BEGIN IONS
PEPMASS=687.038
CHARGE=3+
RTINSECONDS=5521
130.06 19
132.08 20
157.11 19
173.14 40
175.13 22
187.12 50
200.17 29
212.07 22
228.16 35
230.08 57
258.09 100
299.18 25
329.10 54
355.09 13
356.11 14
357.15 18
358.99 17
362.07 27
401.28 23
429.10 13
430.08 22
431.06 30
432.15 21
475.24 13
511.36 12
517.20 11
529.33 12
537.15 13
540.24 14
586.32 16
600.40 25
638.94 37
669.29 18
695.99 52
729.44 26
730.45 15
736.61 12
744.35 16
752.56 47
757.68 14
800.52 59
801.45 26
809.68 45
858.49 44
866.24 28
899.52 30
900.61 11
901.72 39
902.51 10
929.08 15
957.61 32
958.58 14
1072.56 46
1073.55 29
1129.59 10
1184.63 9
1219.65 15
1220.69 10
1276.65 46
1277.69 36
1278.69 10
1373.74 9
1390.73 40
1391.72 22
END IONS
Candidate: AWALNLNGFDVEEAKILR
Chance of being right: 99%
Formula: C94H147N25O27 | Bonds covered: 15 of 17 | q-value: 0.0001 | Neutral mass: 2058.092 Da | Order not shown by the fragments: A1-W2
Peak assignments:
b2	258.09
y14-H2O++	800.52
a2	230.08
b3	329.10
y12++	695.99
y13++	752.56
y9	1072.56
y11	1276.65
y14++	809.68
y7	858.49
y12	1390.73
y16++	901.72
y11++	638.94
y11 13C	1277.69
y8	957.61
y9 13C	1073.55
y15++	866.24
y6	729.44
y5	600.40
y3	401.28
y12 13C	1391.72
y1	175.13
y1-H2O	157.11
b6	669.29
y10	1219.65
y14+++	540.24
y8 13C	958.58
y9++	537.15
y4	529.33
y4-H2O	511.36
y10 13C	1220.69

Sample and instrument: Species sampled: Homo sapiens. Conditions of this sample: strain: HEK293T; material: cells; extract: GFP-Trap immunoprecipitate, on-bead tryptic digest. The sample was digested using trypsin. Data were collected with HCD fragmentation on Orbitrap Fusion. Fragment tolerance: 0.5 m/z.